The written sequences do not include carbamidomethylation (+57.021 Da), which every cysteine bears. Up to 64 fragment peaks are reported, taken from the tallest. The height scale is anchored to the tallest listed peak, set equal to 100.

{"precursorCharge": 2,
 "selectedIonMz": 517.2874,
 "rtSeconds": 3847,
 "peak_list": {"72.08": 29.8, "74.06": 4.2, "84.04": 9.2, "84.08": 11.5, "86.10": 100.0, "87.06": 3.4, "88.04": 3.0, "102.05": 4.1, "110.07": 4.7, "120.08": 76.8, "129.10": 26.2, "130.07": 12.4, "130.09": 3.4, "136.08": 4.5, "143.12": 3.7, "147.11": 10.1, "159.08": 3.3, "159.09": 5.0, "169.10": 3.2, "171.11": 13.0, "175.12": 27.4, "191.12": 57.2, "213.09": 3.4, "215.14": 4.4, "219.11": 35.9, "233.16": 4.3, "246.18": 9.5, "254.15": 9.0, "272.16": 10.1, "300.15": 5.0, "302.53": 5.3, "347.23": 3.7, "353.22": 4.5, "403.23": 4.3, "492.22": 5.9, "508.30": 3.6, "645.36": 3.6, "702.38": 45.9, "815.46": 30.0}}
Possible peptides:
* AFLGELVER, confident
Modified residues: none | Molecular formula: C47H76N12O14 | Monoisotopic mass: 1032.5604 Da | Share of listed intensity explained: 74% | Bonds covered: 5 of 8 | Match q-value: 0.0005 | Precursor neutral mass: 1032.560 Da | Residues the ladder does not order: A1-F2, E5-L6, V7-E8
Ion assignments:
175.12: y1
403.23: y3
645.36: y5
702.38: y6
815.46: y7
219.11: b2
191.12: a2
143.12: LG-CO internal
171.11: LG internal
300.15: LGE internal
72.08: immonium V
84.04: immonium E-H2O
86.10: immonium L/I
102.05: immonium E
120.08: immonium F

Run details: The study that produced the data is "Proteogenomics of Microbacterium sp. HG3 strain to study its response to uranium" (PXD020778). In terms of species, the sample is from Microbacterium sp. Recorded for this sample: strain: HG3. Digestion of the proteins employed trypsin. MS used: Q Exactive HF.